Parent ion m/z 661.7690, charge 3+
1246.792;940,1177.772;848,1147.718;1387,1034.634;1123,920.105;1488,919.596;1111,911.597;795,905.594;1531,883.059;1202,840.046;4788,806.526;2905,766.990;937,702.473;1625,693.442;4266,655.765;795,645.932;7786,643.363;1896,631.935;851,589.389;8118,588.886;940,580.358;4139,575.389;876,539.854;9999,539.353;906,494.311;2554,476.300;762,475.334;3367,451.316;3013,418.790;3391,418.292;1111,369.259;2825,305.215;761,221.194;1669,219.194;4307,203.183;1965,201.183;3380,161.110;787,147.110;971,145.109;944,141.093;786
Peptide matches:
- (+304.21)-K(+304.21)VLEVLIEK(+304.21) (almost certain)
Monoisotopic mass: 1982.2908 Da
Backbone bonds with an ion: 8 of 8
Peak assignments: {"whole tag": 305.215, "b1^2": 369.259, "b2^2": 418.790, "y1": 451.316, "b3^2": 475.334, "b4^2": 539.854, "y2": 580.358, "b5^2": 589.389, "b6^2": 645.932, "precursor-H2O^3": 655.765, "y3": 693.442, "b7^2": 702.473, "b8^2": 766.990, "y4": 806.526, "y5": 905.594, "y6": 1034.634, "y7": 1147.718, "b5": 1177.772, "y8": 1246.792}

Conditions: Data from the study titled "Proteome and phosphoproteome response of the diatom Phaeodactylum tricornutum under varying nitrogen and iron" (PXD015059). The material is from Phaeodactylum tricornutum. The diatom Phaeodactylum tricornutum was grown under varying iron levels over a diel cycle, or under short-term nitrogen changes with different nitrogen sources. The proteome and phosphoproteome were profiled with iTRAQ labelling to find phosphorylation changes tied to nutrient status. Recorded for this sample: material: cells; fraction: fraction 4. Recorded on LTQ Orbitrap Velos.